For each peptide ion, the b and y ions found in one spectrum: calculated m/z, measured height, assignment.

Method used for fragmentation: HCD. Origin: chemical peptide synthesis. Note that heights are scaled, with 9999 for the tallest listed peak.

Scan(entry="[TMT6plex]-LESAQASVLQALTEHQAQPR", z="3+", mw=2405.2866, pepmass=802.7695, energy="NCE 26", ms2=[(175.119, 2173, "y1"), (272.172, 6958, "y2"), (343.254, 4129, "b1"), (368.696, 2173, "y6²⁺"), (400.230, 1957, "y3"), (471.267, 3044, "y4"), (472.297, 652, "b2"), (483.741, 1957, "y8²⁺"), (540.283, 2391, "y9²⁺"), (575.802, 2826, "y10²⁺"), (599.326, 3914, "y5"), (630.366, 1522, "b4"), (639.831, 1739, "y11²⁺"), (696.373, 3044, "y12²⁺"), (736.385, 6305, "y6"), (758.425, 2826, "b5"), (789.423, 1087, "y14²⁺"), (829.462, 2391, "b6"), (865.427, 4782, "y7"), (904.491, 2826, "b15²⁺"), (916.494, 4564, "b7"), (966.475, 9999, "y8"), (968.006, 1522, "y18²⁺"), (968.521, 4129, "b16²⁺"), (1004.039, 3261, "b17²⁺"), (1015.562, 5652, "b8"), (1032.527, 1304, "y19²⁺"), (1068.068, 8476, "b18²⁺"), (1079.559, 6305, "y9"), (1116.595, 1522, "b19²⁺"), (1128.646, 3261, "b9"), (1150.596, 5217, "y10"), (1256.705, 1304, "b10"), (1278.655, 4129, "y11"), (1327.742, 870, "b11"), (1391.739, 2609, "y12"), (1670.916, 652, "b14")])

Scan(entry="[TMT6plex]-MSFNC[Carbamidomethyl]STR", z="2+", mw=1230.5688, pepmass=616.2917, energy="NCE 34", ms2=[(175.119, 9999, "y1"), (276.167, 1899, "y2"), (361.211, 6801, "b1"), (363.199, 1400, "y3"), (448.243, 4399, "b2"), (523.229, 2099, "y4"), (595.311, 5800, "b3"), (637.272, 1700, "y5"), (709.354, 7699, "b4"), (784.341, 2400, "y6"), (869.385, 4699, "b5"), (871.373, 9198, "y7"), (956.417, 3798, "b6"), (1057.464, 3701, "b7")])

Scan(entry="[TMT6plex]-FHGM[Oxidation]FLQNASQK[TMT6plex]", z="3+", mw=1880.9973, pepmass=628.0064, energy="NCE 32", ms2=[(252.671, 100, "y2²⁺"), (257.652, 300, "b2²⁺"), (286.163, 1899, "b3²⁺"), (296.187, 200, "y3²⁺"), (359.681, 9701, "b4²⁺"), (376.276, 3798, "y1"), (377.239, 400, "b1"), (433.215, 9999, "b5²⁺"), (489.757, 2300, "b6²⁺"), (504.334, 3300, "y2"), (514.298, 1400, "b2"), (553.786, 2500, "b7²⁺"), (571.319, 1000, "b3"), (591.366, 7900, "y3"), (610.808, 2099, "b8²⁺"), (646.326, 1500, "b9²⁺"), (662.403, 3701, "y4"), (689.842, 100, "b10²⁺"), (718.354, 1400, "b4"), (776.446, 5000, "y5"), (865.423, 1400, "b5"), (904.505, 2400, "y6"), (978.507, 1600, "b6"), (1017.589, 300, "y7"), (1106.565, 400, "b7")])

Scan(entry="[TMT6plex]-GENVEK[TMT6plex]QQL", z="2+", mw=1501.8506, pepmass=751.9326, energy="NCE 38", ms2=[(132.102, 200, "y1"), (260.160, 400, "y2"), (287.192, 3200, "b1"), (416.234, 6401, "b2"), (530.277, 6000, "b3"), (558.327, 6401, "b6²⁺"), (622.356, 9999, "b7²⁺"), (629.346, 4499, "b4"), (686.385, 9999, "b8²⁺"), (745.477, 5600, "y4"), (758.388, 6899, "b5"), (874.520, 3000, "y5"), (973.588, 1100, "y6"), (1087.631, 2600, "y7"), (1115.646, 500, "b6"), (1216.673, 1300, "y8"), (1243.705, 200, "b7")])

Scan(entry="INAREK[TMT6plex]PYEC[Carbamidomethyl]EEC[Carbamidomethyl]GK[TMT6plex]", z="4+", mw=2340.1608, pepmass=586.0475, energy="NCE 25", ms2=[(217.152, 133, "y2²⁺"), (228.134, 400, "b2"), (297.168, 3200, "y3²⁺"), (361.689, 400, "y4²⁺"), (376.276, 1466, "y1"), (433.297, 6801, "y2"), (444.249, 533, "b9³⁺"), (471.290, 3601, "b6²⁺"), (497.592, 400, "b10³⁺"), (519.817, 133, "b7²⁺"), (540.607, 1067, "b11³⁺"), (583.621, 2800, "b12³⁺"), (586.625, 9999, "y10³⁺"), (593.328, 5864, "y3"), (601.348, 1067, "b8²⁺"), (636.964, 1067, "b13³⁺"), (665.869, 3332, "b9²⁺"), (700.805, 400, "y9²⁺"), (705.352, 400, "y13³⁺"), (722.370, 1600, "y4"), (745.885, 2400, "b10²⁺"), (810.406, 4399, "b11²⁺"), (874.927, 4133, "b12²⁺")])